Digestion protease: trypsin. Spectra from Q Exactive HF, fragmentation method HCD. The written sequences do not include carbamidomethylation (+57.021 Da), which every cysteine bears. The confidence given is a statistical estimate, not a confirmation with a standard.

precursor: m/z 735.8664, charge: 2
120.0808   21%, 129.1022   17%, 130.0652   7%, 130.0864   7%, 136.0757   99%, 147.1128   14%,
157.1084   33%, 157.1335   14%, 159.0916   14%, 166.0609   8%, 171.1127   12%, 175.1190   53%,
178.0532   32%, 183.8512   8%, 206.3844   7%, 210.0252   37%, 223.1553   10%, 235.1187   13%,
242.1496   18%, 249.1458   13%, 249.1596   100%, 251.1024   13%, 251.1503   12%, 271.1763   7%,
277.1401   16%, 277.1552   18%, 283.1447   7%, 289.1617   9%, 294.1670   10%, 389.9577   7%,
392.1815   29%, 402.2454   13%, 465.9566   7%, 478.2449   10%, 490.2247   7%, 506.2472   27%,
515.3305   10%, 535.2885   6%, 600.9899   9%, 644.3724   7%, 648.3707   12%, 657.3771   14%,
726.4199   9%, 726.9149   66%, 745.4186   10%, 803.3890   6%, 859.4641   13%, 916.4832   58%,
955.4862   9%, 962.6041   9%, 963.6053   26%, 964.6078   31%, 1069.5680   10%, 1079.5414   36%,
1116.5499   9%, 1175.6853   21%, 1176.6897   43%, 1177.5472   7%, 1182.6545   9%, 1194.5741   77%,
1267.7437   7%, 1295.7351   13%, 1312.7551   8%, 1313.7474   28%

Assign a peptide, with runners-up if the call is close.
YIDYGNTEILNR (prob. 0.99)

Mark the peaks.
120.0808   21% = unknown, 129.1022   17% = unknown, 130.0652   7% = unknown, 130.0864   7% = unknown, 136.0757   99% = imm(Y), 147.1128   14% = unknown,
157.1084   33% = y1-H2O, 157.1335   14% = unknown, 159.0916   14% = unknown, 166.0609   8% = unknown, 171.1127   12% = unknown, 175.1190   53% = y1,
178.0532   32% = unknown, 183.8512   8% = unknown, 206.3844   7% = unknown, 210.0252   37% = unknown, 223.1553   10% = unknown, 235.1187   13% = unknown,
242.1496   18% = unknown, 249.1458   13% = unknown, 249.1596   100% = a2, 251.1024   13% = unknown, 251.1503   12% = unknown, 271.1763   7% = unknown,
277.1401   16% = unknown, 277.1552   18% = b2, 283.1447   7% = unknown, 289.1617   9% = y2, 294.1670   10% = unknown, 389.9577   7% = unknown,
392.1815   29% = b3, 402.2454   13% = y3, 465.9566   7% = unknown, 478.2449   10% = unknown, 490.2247   7% = unknown, 506.2472   27% = unknown,
515.3305   10% = y4, 535.2885   6% = unknown, 600.9899   9% = unknown, 644.3724   7% = y5, 648.3707   12% = unknown, 657.3771   14% = unknown,
726.4199   9% = unknown, 726.9149   66% = unknown, 745.4186   10% = y6, 803.3890   6% = unknown, 859.4641   13% = y7, 916.4832   58% = y8,
955.4862   9% = unknown, 962.6041   9% = unknown, 963.6053   26% = unknown, 964.6078   31% = unknown, 1069.5680   10% = unknown, 1079.5414   36% = y9,
1116.5499   9% = unknown, 1175.6853   21% = unknown, 1176.6897   43% = unknown, 1177.5472   7% = y10-NH3, 1182.6545   9% = unknown, 1194.5741   77% = y10,
1267.7437   7% = unknown, 1295.7351   13% = unknown, 1312.7551   8% = unknown, 1313.7474   28% = unknown